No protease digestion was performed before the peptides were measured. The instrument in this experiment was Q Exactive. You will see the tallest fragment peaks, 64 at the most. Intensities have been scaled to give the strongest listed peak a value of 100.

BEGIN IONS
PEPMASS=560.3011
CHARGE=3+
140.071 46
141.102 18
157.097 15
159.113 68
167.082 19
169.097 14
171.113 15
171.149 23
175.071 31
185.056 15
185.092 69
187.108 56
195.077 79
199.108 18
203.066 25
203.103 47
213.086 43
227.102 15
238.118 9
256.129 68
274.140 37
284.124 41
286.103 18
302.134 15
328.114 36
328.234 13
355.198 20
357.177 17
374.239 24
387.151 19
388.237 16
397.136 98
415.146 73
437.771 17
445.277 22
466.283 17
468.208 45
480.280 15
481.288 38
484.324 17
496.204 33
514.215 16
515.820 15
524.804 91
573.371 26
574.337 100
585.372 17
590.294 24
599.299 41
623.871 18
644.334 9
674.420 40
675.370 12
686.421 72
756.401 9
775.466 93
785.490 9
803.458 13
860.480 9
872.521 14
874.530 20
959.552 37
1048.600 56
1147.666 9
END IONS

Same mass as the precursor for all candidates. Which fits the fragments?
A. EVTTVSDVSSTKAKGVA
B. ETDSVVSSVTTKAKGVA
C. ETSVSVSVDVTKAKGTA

Best fit: B

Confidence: 99%
Peak labels: 171.113: y2-H2O, 203.103: a2, 213.086: b2-H2O, 256.129: int VSS-H2O, 274.140: int VSS, 284.124: int DSV-H2O, 302.134: int DSV, 328.114: b3-H2O, 328.234: int KAK, 374.239: y4, 388.237: y8^2+, 415.146: b4-H2O, 437.771: y9^2+, 445.277: y5, 481.288: y10^2+, 514.215: b5-H2O, 524.804: y11^2+, 573.371: y6, 574.337: y12^2+, 623.871: y13^2+, 674.420: y7, 775.466: y8, 874.530: y9, 1048.600: y11, 1147.666: y12